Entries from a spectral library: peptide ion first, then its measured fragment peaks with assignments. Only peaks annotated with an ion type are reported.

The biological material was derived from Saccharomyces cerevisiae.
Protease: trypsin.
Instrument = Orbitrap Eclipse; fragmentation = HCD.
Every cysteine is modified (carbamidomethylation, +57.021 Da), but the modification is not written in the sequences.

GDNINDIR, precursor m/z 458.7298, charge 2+
288.2044 : 100.0 [y2]
175.1196 : 67.0 [y1]
517.2747 : 57.8 [y4]
630.3591 : 19.1 [y5]
403.2313 : 17.3 [y3]
173.0564 : 16.1 [b2]
287.1002 : 15.3 [b3]
744.4020 : 14.1 [y6]
500.2483 : 11.2 [y4-NH3]
727.3764 : 10.3 [y6-NH3]
145.0611 : 9.0 [a2]
271.1776 : 6.5 [y2-NH3]
158.0928 : 6.2 [y1-NH3]
269.0891 : 5.7 [b3-H2O]
Confidence: 99%

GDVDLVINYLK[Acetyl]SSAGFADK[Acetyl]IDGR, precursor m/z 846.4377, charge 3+
1020.5124 : 100.0 [y9]
816.4225 : 63.9 [y7]
1265.6147 : 63.9 [y12]
745.3857 : 44.5 [y6]
500.2365 : 37.9 [b5]
1091.5500 : 37.5 [y10]
232.1413 : 35.3 [y2]
1178.5820 : 33.9 [y11]
599.3050 : 32.9 [b6]
630.3585 : 31.4 [y5]
963.4909 : 28.6 [y8]
347.1683 : 23.7 [y3]
1435.7216 : 23.3 [y13]
387.1522 : 23.3 [b4]
391.1986 : 21.7 [int INY]
460.2529 : 19.4 [y4]
328.1876 : 14.6 [int VDL]
472.2415 : 14.1 [a5]
561.3050 : 12.7 [int NYLK[Acetyl]]
272.1250 : 9.9 [b3]
989.4945 : 9.6 [b9]
712.3887 : 9.3 [b7]
571.3095 : 8.5 [a6]
284.1981 : 8.4 [int LK[Acetyl]]
278.1148 : 7.6 [int NY]
286.1408 : 7.5 [int DK[Acetyl]]
1548.8043 : 7.5 [y14]
229.1192 : 7.2 [int DL]
447.2613 : 6.8 [int YLK[Acetyl]]
504.2835 : 6.7 [int INYL]
482.2260 : 6.6 [b5-H2O]
215.1037 : 6.5 [int DV]
228.1350 : 6.0 [int IN]
490.2669 : 5.9 [int VINY]
1102.5807 : 5.9 [b10]
250.1193 : 5.7 [int NY-CO]
175.1195 : 5.5 [y1]
581.2940 : 5.4 [b6-H2O]
201.1238 : 5.4 [int DL-CO]
258.1454 : 5.2 [int K[Acetyl]S]
1247.6089 : 5.2 [y12-H2O]
427.2562 : 5.1 [int VDLV]
357.1777 : 4.2 [int ADK[Acetyl]]
327.2035 : 4.0 [int VIN]
972.4711 : 3.8 [b9-NH3]
Confidence: 90%

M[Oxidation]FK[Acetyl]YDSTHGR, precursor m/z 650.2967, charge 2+
835.3701 : 100.0 [y7]
1005.4753 : 49.6 [y8]
672.3075 : 48.6 [y6]
557.2808 : 38.1 [y5]
465.2176 : 33.5 [b3]
126.0916 : 33.2 [immonium K(ac)-NH3]
267.1169 : 27.0 [a2]
401.2194 : 22.8 [b3-CH4SO]
618.2949 : 21.8 [p-CH4SO++]
232.1414 : 17.6 [y2]
503.2422 : 13.3 [y8++]
175.1195 : 11.0 [y1]
470.2476 : 9.9 [y4]
369.2005 : 9.3 [y3]
1152.5431 : 8.4 [y9]
576.7753 : 7.0 [y9++]
817.3620 : 5.7 [y7-H2O]
295.1125 : 5.3 [b2]
818.3448 : 4.5 [y7-NH3]
120.0811 : 4.1 [immonium F]
318.1816 : 2.9 [int FK[Acetyl]]
231.1131 : 2.5 [b2-CH4SO]
143.1180 : 2.5 [immonium K(ac)]
Confidence: 99%